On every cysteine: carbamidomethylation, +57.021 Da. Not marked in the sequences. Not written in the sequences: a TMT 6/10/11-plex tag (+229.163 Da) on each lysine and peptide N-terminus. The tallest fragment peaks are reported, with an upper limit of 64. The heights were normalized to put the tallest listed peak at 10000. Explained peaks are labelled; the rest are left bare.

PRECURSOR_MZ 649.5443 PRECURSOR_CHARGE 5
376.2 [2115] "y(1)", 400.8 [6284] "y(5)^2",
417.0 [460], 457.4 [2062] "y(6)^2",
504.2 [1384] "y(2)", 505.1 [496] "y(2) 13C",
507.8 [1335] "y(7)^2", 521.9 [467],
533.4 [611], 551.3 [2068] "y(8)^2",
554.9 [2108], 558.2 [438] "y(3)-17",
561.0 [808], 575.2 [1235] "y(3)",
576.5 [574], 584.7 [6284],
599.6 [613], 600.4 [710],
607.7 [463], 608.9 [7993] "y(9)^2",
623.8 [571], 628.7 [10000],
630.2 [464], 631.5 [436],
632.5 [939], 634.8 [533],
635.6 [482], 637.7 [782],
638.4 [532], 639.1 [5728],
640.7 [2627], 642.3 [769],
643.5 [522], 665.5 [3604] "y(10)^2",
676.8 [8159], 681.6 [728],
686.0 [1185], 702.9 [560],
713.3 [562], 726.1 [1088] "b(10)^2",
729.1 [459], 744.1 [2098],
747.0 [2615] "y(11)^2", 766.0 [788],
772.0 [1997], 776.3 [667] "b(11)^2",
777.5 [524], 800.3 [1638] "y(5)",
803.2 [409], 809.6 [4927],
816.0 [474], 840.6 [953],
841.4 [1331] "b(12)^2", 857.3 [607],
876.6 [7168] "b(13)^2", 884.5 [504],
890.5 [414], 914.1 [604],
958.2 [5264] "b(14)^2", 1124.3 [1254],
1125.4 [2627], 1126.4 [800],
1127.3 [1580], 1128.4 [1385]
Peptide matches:
#1 VIDQEHDVVWTEAYIDSTLPQAQK [0.99]
PTMs: only the fixed ones; Theoretical neutral mass: 3242.6865 Da; Precursor mass error: -0.4 ppm; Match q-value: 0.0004; Protein: Voltage-dependent calcium channel subunit alpha-2/delta-3 (Cacna2d3, Q9Z1L5); Location: 443-466; Order not shown by the fragments: V1-W10, P20-Q21

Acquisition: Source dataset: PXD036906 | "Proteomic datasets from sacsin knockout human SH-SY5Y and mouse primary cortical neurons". The sample derives from Mus musculus. Digestion protease: trypsin. Fragmentation by CID. Fragment masses are of low resolution, good to about 0.5 m/z.